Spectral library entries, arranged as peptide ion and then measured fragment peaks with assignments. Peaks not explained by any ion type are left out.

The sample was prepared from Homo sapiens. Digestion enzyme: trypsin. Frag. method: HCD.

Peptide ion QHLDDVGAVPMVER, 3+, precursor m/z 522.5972
110.072 3 immonium H
129.066 1 internal GA
175.119 12 y1
201.106 6 internal PM-CO
229.101 5 internal PM
248.114 1 b2-H2O
249.099 3 b2-NH3
266.125 2 b2
304.161 1 y2
316.165 15 y5^2
328.170 2 internal VPM
362.183 1 b3-NH3
379.209 2 b3
383.181 2 b7^2
403.230 11 y3
457.213 1 internal PMVE
477.210 1 b4-NH3
534.271 14 y4
591.253 4 b5-H2O
592.236 6 b5-NH3
609.264 4 b5
614.295 3 y5-NH3
631.324 100 y5
690.321 2 b6-H2O
691.307 2 b6-NH3
708.333 5 b6
730.394 4 y6
747.344 4 b7-H2O
748.329 7 b7-NH3
765.353 16 b7
801.428 1 y7
808.396 4 a8
818.380 8 b8-H2O
819.368 7 b8-NH3
836.391 35 b8
858.453 3 y8
917.448 1 b9-H2O
935.458 4 b9
ID confidence: confident, 99%

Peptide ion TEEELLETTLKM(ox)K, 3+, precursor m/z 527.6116
102.056 36 immonium E
129.103 69 y1-H2O
130.087 23 y1-NH3
147.113 40 y1
203.103 100 a2
213.088 28 b2-H2O
230.150 9 y2-CH4SO
231.098 70 b2
294.150 17 y2
354.166 13 internal EEL-H2O
360.141 8 b3
369.216 9 y6^2
372.177 12 internal EEL
422.244 10 y3
433.735 9 y7^2
490.281 12 y8^2
546.822 11 y9^2
636.375 9 y5
666.860 17 y11-H2O^2
673.424 10 y6-CH4SO
675.865 25 y11^2
737.425 22 y6
740.390 8 y12^2
802.474 17 y7-CH4SO
866.468 21 y7
915.555 10 y8-CH4SO
979.553 14 y8
ID confidence: confident, 99%